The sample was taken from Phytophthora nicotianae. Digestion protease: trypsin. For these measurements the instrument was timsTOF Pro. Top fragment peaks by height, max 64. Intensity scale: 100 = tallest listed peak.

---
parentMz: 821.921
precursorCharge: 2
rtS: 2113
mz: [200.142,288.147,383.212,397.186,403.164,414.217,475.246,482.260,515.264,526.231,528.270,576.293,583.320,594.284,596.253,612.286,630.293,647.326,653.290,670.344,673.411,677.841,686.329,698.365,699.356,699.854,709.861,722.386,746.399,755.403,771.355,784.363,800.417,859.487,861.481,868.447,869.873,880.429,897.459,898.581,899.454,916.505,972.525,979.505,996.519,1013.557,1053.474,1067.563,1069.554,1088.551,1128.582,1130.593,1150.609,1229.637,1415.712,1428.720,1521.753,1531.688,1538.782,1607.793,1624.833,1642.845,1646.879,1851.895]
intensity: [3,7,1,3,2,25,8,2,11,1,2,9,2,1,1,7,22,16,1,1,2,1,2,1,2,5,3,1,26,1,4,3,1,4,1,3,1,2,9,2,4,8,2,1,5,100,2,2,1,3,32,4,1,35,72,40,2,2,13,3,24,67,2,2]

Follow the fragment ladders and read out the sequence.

Neutral mass 1641.827 Da (precursor m/z 821.921, 2+).

We read the y series from the C-terminus, starting from water plus a proton (19.018):
y ion 475.246: +456.228 = a gap, not read here
y ion 576.293: +101.047 = T
y ion 647.326: +71.033 = A
y ion 746.399: +99.073 = V
y ion 859.487: +113.088 = L/I
y ion 916.505: +57.018 = G
y ion 1013.557: +97.052 = P
y ion 1128.582: +115.025 = D
y ion 1229.637: +101.055 = T
y ion 1415.712: +186.075 = W
Remaining mass between the last y ion and MH+: 227.12 = a gap that fits A + R, or L/I + N, or Q + V (order open)

Here is the b series, read from the N-terminus and starting from a proton (1.007):
b ion 414.217: +413.210 = a gap, not read here
b ion 515.264: +101.047 = T
b ion 630.293: +115.029 = D
b ion 784.363: +154.070 = a gap that fits G + P (order open)
b ion 897.459: +113.096 = L/I
b ion 996.519: +99.060 = V
b ion 1067.563: +71.044 = A

Partial sequence: (227.12 Da)WTDPGLVAT(456.228 Da). Read L as L or I.

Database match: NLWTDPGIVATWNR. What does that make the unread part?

NL weighs 227.127, for the gap of 227.12.
WNR weighs 456.223, for the gap of 456.228.
The whole peptide comes to 1641.826 Da, against 1641.827 measured.

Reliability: 0.99
Identified fragments: a2 (200.142); b3-NH3 (397.186); int(WTD) (403.164); b3 (414.217); y3 (475.246); b4 (515.264); y4 (576.293); b5-H2O (612.286); b5 (630.293); y5 (647.326); y12-H2O++ (699.356); y12-NH3++ (699.854); y6 (746.399); b7 (784.363); y7 (859.487); b8-NH3 (880.429); b8 (897.459); y8 (916.505); b9-NH3 (979.505); b9 (996.519); y9 (1013.557); b10 (1067.563); y10 (1128.582); b11-H2O (1150.609); y11 (1229.637); y12 (1415.712); parent (1642.845)